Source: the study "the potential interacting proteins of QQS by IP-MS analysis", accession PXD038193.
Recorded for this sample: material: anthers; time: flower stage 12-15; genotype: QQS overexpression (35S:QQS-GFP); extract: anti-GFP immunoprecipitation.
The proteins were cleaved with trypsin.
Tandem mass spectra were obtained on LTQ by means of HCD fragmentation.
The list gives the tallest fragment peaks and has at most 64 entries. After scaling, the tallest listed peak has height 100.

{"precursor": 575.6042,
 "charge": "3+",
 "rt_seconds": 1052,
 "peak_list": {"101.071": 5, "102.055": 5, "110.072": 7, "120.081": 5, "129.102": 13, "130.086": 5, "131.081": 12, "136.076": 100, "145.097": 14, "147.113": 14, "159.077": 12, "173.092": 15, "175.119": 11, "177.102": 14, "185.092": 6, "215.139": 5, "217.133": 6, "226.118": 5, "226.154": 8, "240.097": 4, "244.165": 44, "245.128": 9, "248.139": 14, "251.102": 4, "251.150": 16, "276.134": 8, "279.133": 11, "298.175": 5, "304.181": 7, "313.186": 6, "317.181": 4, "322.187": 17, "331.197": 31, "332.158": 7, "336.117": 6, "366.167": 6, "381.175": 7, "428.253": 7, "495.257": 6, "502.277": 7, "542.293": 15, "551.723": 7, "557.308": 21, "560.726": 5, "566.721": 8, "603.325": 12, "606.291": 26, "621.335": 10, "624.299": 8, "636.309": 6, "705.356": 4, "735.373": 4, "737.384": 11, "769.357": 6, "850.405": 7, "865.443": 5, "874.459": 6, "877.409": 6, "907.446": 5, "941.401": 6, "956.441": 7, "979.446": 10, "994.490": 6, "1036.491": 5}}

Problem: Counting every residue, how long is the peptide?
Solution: 15 residues.

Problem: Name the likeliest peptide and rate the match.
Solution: {"HLAPTTYGDYPQSM(ox)K": "99%"}

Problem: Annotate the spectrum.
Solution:
- imm. Q, 101.071
- imm. H, 110.072
- y1-H2O, 129.102
- y1-NH3, 130.086
- imm. Y, 136.076
- y1, 147.113
- b2, 251.150
- y3-CH4SO, 317.181
- b3, 322.187
- int YGD, 336.117
- int TTY, 366.167
- b5-H2O, 502.277
- y5-CH4SO, 542.293
- b6-H2O, 603.325
- y5, 606.291
- b6, 621.335
- y6-CH4SO, 705.356
- y6, 769.357
- y8-CH4SO, 877.409
- y8, 941.401
- b9, 956.441

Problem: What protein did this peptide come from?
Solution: Beta-D-glucopyranosyl abscisate beta-glucosidase (BGLU18, Q9SE50), residues 307 to 321; number of other genes with the same peptide: 2.

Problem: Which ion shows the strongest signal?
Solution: That peak, m/z 136.076, is imm. Y: the immonium ion of tyrosine.

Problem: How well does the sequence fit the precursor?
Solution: The m/z should be 575.6031 in theory, so the error is +1.9 ppm.

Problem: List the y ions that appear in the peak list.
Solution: y1, y5, y6 and y8.